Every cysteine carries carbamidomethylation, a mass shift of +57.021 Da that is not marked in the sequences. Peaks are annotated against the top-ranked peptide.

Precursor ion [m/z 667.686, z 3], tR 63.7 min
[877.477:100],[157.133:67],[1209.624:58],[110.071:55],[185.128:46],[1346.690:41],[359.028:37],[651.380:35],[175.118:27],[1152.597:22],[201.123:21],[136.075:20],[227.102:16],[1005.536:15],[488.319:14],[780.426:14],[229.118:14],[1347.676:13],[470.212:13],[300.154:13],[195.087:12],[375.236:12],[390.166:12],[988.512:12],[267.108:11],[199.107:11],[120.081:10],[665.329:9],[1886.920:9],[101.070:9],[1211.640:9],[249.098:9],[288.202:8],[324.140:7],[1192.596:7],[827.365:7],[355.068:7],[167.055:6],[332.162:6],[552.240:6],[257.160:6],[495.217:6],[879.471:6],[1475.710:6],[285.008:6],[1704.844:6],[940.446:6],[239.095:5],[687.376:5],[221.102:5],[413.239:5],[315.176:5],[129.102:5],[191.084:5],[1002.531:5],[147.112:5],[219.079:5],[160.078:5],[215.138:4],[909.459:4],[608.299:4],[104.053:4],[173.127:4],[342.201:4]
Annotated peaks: immonium Q (101.07) | immonium H (110.07) | immonium F (120.08) | immonium Y (136.08) | a_2 (157.13) | TV-CO internal (173.13) | y_1 (175.12) | b_2 (185.13) | HG internal (195.09) | PE-CO internal (199.11) | TV internal (201.12) | IT internal (215.14) | PE internal (227.10) | ID internal (229.12) | EH-H2O internal (249.10) | y_2-NH3 (257.16) | EH internal (267.11) | AID internal (300.15) | IDI internal (342.20) | y_3 (375.24) | PEY internal (390.17) | b_4 (413.24) | HGFQ internal (470.21) | y_4 (488.32) | DIEH internal (495.22) | y_5 (651.38) | y_11-NH3++ (665.33) | y_6 (780.43) | y_7 (877.48) | y_8-NH3 (988.51) | y_8 (1005.54) | y_9 (1152.60) | y_10-NH3 (1192.60) | y_10 (1209.62) | y_11 (1346.69) | y_12 (1475.71)
Assignment: IAIDIEHGFQPEYITVR (confident)
PTMs: none | Elemental formula: C92H141N23O27 | Intensity explained: 79% | Bonds covered: 13 of 16 | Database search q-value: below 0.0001 | Neutral mass: 2000.036 Da

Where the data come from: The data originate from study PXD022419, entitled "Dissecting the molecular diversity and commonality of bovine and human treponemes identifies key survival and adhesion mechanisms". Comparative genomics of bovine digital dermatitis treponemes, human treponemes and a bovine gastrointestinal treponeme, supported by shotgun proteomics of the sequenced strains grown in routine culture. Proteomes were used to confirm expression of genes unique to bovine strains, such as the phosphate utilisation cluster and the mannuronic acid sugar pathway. The sample: material: cell pellet. The peptides result from digestion with trypsin. The mass spectrometer used for acquisition was Q Exactive.